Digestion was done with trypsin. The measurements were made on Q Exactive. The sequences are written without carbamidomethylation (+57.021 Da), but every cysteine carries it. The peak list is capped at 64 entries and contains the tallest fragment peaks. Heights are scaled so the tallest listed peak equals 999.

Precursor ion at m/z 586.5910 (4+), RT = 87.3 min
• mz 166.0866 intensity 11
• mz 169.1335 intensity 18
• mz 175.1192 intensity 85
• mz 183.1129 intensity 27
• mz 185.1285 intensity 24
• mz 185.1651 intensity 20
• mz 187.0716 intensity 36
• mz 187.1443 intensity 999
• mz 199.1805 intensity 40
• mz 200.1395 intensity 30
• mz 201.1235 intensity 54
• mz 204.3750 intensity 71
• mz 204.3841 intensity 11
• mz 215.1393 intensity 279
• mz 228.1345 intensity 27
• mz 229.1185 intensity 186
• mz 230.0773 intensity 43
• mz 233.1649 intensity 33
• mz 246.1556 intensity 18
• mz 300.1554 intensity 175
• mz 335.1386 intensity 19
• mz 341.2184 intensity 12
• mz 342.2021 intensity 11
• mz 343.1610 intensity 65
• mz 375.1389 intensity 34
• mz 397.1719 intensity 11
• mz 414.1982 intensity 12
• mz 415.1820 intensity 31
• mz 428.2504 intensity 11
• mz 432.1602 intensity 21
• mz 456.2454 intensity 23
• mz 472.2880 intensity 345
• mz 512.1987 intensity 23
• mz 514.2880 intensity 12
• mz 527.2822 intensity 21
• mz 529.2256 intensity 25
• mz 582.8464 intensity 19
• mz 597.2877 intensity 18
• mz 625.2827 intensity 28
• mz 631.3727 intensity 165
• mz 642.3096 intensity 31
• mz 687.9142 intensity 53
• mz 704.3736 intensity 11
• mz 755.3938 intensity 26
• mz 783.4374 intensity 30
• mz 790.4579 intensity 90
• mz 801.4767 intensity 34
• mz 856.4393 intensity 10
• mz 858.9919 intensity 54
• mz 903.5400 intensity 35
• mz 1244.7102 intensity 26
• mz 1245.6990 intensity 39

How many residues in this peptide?
Its length is 21 residues.

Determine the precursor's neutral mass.
It comes to 2342.335 Da, via (m/z − 1.00728) × 4.

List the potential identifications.
  TLIDALDNIIPPKRPVDSPLR (99%)

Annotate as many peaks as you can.
y(1) 175.1192
internal AL 185.1285
internal DA 187.0716
a(2) 187.1443
internal ID-CO 201.1235
b(2) 215.1393
y(4)-NH3^2 228.1345
internal ID 229.1185
internal DN 230.0773
internal IDA 300.1554
internal NII 341.2184
internal LID 342.2021
internal LDN 343.1610
internal ALDN 414.1982
internal DALD 415.1820
internal LDNI 456.2454
y(4) 472.2880
b(5) 514.2880
y(10)^2 582.8464
y(11)^2 631.3727
y(12)^2 687.9142
y(7) 783.4374
y(14)^2 801.4767
b(8) 856.4393
y(15)^2 858.9919
y(11)-NH3 1244.7102

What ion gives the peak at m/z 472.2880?
m/z 472.2880 corresponds to y(4), i.e. the last 4 residues (SPLR), charge 1+.

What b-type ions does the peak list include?
b2, b5 and b8.

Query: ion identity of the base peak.
Ion a(2) is the peak at m/z 187.1443: the first 2 residues (TL), charge 1+, minus CO.